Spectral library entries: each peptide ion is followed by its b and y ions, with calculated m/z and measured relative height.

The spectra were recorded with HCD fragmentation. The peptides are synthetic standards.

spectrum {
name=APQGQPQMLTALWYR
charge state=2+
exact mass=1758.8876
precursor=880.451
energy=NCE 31
m/z rel_int assignment
1278.666 999 y10
482.236 258 b5
809.430 150 y6
1463.746 123 y12
354.177 109 b4
844.932 108 y14^2+
175.119 97 y1
1053.555 95 y8
169.097 82 b2
524.262 51 y3
922.515 49 y7
297.156 42 b3
1181.614 38 y9
637.346 36 y4
708.383 31 y5
951.472 28 b9
}

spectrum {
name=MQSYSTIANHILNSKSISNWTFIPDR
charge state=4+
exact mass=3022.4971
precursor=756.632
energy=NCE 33
m/z rel_int assignment
748.399 999 y6
387.199 778 y3
260.106 704 b2
647.351 619 y5
175.119 589 y1
1135.553 501 y9
934.478 349 y7
889.465 310 y15^2+
1335.669 266 y11
500.283 254 y4
1014.537 253 y17^2+
347.138 214 b3
988.499 212 b18^2+
1248.637 188 y10
1107.077 170 y19^2+
1071.558 158 y18^2+
738.387 153 y19^3+
922.140 123 y24^3+
732.386 122 y12^2+
1048.521 119 y8
946.007 117 y16^2+
1257.659 113 y22^2+
}

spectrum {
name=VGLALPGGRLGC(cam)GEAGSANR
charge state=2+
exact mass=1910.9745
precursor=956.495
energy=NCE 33
m/z rel_int assignment
341.218 999 b4
270.181 895 b3
175.119 738 y1
575.290 686 y6
729.847 564 y15^2+
1337.699 389 b14
978.406 273 y10
1091.490 262 y11
786.389 237 y16^2+
1737.870 179 b19
1755.892 147 y18
454.302 146 b5
821.499 139 b9
761.354 127 y8
1458.687 113 y15
821.908 100 y17^2+
704.332 96 y7
289.162 92 y2
447.231 89 y4
921.384 81 y9
878.450 74 y18^2+
}

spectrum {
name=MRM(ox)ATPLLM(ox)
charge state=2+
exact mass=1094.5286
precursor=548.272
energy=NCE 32
m/z rel_int assignment
166.053 999 y1
817.406 630 b7
279.137 509 y2
607.269 331 b5
930.490 287 b8
489.274 153 y4
352.665 100 b6^2+
506.221 39 b4
304.138 22 b5^2+
409.207 21 b7^2+
}